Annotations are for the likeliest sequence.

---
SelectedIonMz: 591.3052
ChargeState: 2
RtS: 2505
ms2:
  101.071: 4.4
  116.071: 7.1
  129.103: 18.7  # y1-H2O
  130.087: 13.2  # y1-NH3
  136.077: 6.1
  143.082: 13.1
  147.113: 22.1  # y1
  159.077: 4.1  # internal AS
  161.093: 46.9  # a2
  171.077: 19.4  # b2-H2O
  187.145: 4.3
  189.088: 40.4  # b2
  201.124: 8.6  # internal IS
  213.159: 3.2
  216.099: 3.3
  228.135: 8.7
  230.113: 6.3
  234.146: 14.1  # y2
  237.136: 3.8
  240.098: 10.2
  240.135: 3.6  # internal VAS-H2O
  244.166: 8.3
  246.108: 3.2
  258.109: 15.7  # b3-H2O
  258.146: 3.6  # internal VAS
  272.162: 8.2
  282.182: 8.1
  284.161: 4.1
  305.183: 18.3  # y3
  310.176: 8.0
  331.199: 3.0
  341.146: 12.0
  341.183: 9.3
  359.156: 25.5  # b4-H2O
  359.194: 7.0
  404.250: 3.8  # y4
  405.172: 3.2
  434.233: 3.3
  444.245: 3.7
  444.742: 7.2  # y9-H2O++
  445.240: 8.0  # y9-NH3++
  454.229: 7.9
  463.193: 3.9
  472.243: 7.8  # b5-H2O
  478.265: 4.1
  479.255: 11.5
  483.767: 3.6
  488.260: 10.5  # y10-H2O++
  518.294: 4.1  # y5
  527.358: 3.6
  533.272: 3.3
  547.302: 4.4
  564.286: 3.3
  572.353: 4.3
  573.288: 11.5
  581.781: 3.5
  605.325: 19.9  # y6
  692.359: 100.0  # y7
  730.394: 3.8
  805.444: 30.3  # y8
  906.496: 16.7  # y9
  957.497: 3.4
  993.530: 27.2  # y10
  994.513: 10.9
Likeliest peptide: TSSTISSNVASK (99%)
Molecular formula: C47H84N14O21
Theoretical neutral mass: 1180.5935 Da
Precursor error: +1.9 ppm
Intensity explained: 68%
Source protein: Keratin, type II cytoskeletal 2 epidermal (KRT2, P35908)
Location: 504-515
Organism: Homo sapiens
Measured neutral mass: 1180.596 Da

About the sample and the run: Taxon: Homo sapiens. Sample conditions: material: colorectal tissue, microdissected cells (FFPE); clinical group: normal mucosa. Ions fragmented via HCD.